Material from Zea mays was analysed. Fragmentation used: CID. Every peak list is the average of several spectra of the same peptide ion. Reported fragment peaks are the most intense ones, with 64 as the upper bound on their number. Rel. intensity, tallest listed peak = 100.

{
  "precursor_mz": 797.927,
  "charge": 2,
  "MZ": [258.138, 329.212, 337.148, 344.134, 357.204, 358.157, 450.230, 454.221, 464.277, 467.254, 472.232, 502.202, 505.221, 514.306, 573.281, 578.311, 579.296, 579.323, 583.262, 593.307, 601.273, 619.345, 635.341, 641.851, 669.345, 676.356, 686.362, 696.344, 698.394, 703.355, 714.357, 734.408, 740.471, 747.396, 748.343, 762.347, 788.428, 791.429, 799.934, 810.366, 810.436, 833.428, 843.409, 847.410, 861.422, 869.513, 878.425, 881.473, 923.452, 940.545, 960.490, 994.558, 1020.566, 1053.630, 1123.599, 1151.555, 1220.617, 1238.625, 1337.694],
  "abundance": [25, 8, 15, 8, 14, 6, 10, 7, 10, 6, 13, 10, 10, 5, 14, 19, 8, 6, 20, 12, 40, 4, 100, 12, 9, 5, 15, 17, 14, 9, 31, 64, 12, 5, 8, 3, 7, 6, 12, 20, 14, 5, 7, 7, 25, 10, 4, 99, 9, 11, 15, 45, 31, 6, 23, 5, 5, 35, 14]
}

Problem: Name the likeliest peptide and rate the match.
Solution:
- SGIVDELFVGNFLGK: 99%

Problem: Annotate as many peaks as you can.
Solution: y4 = 464.277 | y5 = 578.311 | y6 = 635.341 | y7 = 734.408 | y8 = 881.473 | y9 = 994.558 | y10 = 1123.599 | y11 = 1238.625 | y12 = 1337.694 | y12++ = 669.345 | b3 = 258.138 | b4 = 357.204 | b5 = 472.232 | b6 = 601.273 | b7 = 714.357 | b8 = 861.422 | b9 = 960.490 | y11-H2O = 1220.617 | b5-H2O = 454.221 | b6-H2O = 583.262 | b7-H2O = 696.344 | b8-H2O = 843.409 | a4 = 329.212 | a6 = 573.281 | a7 = 686.362 | a8 = 833.428 | int VDE = 344.134 | int DEL = 358.157 | int DELF = 505.221 | y5 iso1 = 579.323

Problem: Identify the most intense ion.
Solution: The annotation at m/z 635.341 is y6, which stands for the last 6 residues (GNFLGK), charge 1+.

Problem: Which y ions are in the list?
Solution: y4, y5, y6, y7, y8, y9, y10, y11 and y12.

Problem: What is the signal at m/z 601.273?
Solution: Peak at m/z 601.273, assigned b6: the first 6 residues (SGIVDE), charge 1+.

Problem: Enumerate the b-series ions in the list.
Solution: b3, b4, b5, b6, b7, b8 and b9.